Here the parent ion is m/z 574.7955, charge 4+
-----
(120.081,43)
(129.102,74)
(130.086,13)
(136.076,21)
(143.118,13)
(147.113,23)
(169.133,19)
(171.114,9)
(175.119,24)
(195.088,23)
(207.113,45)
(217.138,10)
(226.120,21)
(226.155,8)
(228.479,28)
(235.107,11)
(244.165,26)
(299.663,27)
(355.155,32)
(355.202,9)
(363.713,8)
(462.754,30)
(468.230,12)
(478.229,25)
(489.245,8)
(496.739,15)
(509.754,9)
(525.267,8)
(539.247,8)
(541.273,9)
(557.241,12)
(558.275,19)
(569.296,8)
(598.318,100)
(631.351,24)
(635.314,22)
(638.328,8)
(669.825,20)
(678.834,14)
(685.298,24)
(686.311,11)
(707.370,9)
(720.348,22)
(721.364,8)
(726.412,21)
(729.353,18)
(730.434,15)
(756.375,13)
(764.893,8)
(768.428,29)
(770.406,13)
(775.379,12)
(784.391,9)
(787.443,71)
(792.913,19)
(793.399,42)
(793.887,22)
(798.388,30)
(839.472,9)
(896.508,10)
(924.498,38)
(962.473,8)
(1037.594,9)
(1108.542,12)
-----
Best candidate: KSFDPSAREPPGSTAGLPQEPK
Posterior probability: 99%
Competing matches: none
Mods: none | Elemental formula: C100H158N28O34 | Calculated mass: 2295.1495 Da | Explained intensity: 44% | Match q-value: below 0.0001
Ion assignments:
-----
(120.081,43) Imm-F
(129.102,74) y1-H2O
(130.086,13) y1-NH3
(136.076,21) ?
(143.118,13) ?
(147.113,23) y1
(169.133,19) ?
(171.114,9) ?
(175.119,24) ?
(195.088,23) ?
(207.113,45) ?
(217.138,10) ?
(226.120,21) ?
(226.155,8) y2-H2O
(228.479,28) ?
(235.107,11) ?
(244.165,26) y2
(299.663,27) y5^2+
(355.155,32) ?
(355.202,9) y3-H2O
(363.713,8) ?
(462.754,30) ?
(468.230,12) ?
(478.229,25) b4
(489.245,8) ?
(496.739,15) ?
(509.754,9) b9^2+
(525.267,8) ?
(539.247,8) ?
(541.273,9) int. PSARE
(557.241,12) ?
(558.275,19) b10^2+
(569.296,8) ?
(598.318,100) y5
(631.351,24) ?
(635.314,22) b12^2+
(638.328,8) int. PSAREP
(669.825,20) b13-H2O^2+
(678.834,14) b13^2+
(685.298,24) ?
(686.311,11) ?
(707.370,9) ?
(720.348,22) b14-H2O^2+
(721.364,8) ?
(726.412,21) ?
(729.353,18) b14^2+
(730.434,15) ?
(756.375,13) ?
(764.893,8) ?
(768.428,29) y7
(770.406,13) ?
(775.379,12) ?
(784.391,9) b16-H2O^2+
(787.443,71) ?
(792.913,19) ?
(793.399,42) b16^2+
(793.887,22) ?
(798.388,30) ?
(839.472,9) y8
(896.508,10) ?
(924.498,38) ?
(962.473,8) b19^2+
(1037.594,9) ?
(1108.542,12) ?
-----

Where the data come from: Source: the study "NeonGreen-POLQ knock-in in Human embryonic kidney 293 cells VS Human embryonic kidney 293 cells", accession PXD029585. Organism of origin: Homo sapiens. The sample: strain: HEK-293T; material: nuclear extract; extract: mNeonGreen-Trap immunoprecipitation. The protease used was trypsin. MS/MS on Orbitrap Exploris 480, fragmentation by HCD.